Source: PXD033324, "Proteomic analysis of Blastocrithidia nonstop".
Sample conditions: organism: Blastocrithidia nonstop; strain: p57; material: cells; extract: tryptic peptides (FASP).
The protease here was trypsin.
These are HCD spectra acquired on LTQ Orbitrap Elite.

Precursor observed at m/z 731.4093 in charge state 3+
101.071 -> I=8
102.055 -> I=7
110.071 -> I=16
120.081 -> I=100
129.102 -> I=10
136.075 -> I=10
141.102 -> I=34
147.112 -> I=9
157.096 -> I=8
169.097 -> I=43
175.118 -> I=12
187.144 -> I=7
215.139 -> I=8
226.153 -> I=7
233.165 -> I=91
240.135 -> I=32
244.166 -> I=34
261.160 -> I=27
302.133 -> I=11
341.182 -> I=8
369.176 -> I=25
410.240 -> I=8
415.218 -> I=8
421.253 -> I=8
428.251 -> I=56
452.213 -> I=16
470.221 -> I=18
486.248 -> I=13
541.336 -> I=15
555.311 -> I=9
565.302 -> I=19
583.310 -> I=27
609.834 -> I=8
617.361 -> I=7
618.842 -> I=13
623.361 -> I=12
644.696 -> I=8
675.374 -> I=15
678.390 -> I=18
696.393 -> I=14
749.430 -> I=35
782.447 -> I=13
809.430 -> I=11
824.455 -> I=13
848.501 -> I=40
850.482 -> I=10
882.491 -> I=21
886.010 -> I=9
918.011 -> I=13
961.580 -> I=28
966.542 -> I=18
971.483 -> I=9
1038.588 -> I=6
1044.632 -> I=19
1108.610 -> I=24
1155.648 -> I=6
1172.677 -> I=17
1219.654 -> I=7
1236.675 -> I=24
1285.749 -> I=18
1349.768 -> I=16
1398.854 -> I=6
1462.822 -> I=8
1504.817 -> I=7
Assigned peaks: 147.112 [y1] | 244.166 [y2] | 428.251 [y4] | 541.336 [y5] | 678.390 [y6] | 749.430 [y7] | 848.501 [y8] | 961.580 [y9] | 1108.610 [y10] | 1236.675 [y11] | 618.842 [y11(2+)] | 1349.768 [y12] | 675.374 [y12(2+)] | 1462.822 [y13] | 782.447 [y14(2+)] | 882.491 [y16(2+)] | 918.011 [y17(2+)] | 966.542 [y18(2+)] | 644.696 [y18(3+)] | 261.160 [b2] | 129.102 [y1-18] | 226.153 [y2-18] | 157.096 [y3-18(2+)] | 410.240 [y4-18] | 1172.677 [y11-64] | 1219.654 [y11-17] | 609.834 [y11-18(2+)] | 1398.854 [y13-64] | 886.010 [y17-64(2+)] | 233.165 [a2] | 141.102 [int PA-28] | 169.097 [int PA] | 187.144 [int TL-28] | 215.139 [int TL] | 240.135 [int PAA] | 302.133 [int AET] | 369.176 [int PAAE] | 415.218 [int AETL] | 421.253 [int IVAH] | 470.221 [int PAAET] | 583.310 [int PAAETL] | 101.071 [imm(Q)] | 102.055 [imm(E)] | 110.071 [imm(H)] | 120.081 [imm(F)]
Rank 1: FLPAAETLLQM[+15.9949]IVAHLPSPK
ID confidence: confident, 99%
Modified residues: oxidation on M11
Chemical formula: C102H166N24O27S
Calculated mass: 2191.2075 Da
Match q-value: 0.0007